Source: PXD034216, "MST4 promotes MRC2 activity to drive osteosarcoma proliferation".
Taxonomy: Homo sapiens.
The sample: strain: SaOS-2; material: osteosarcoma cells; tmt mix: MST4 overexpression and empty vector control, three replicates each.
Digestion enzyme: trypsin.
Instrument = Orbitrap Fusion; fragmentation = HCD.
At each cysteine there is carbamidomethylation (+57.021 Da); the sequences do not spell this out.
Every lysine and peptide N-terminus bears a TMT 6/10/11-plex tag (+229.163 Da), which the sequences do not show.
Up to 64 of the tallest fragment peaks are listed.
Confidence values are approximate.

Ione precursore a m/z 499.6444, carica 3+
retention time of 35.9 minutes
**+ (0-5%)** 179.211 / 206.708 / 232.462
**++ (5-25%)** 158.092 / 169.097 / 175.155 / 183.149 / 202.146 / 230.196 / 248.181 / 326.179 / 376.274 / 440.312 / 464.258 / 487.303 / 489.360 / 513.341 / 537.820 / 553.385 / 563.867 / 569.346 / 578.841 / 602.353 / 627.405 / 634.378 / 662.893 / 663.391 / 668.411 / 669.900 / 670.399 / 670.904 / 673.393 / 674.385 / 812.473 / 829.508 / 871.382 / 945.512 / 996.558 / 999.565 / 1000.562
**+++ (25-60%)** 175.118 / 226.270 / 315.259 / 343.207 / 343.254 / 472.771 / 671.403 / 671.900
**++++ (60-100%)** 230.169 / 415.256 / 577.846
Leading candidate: LPLDKEPAR
Estimated confidence: secure, 99%
Modified residues: only the fixed ones | Mass error: -1.0 ppm | Organism: Homo sapiens | Observed mass: 1495.911 Da | Stretches of unproven order: P7-A8
Annotation:
175.12 y_1
343.21 y_3
829.51 y_5
415.26 y_5++
472.77 y_6++
577.85 y_8++
343.25 b_1
440.31 b_2
553.39 b_3
668.41 b_4
513.34 b_5++
158.09 y_1-NH3
326.18 y_3-NH3
812.47 y_5-NH3
464.26 y_6-NH3++
569.35 b_6-NH3++
315.26 a_1
169.10 PA internal
487.30 KE internal
230.17 whole tag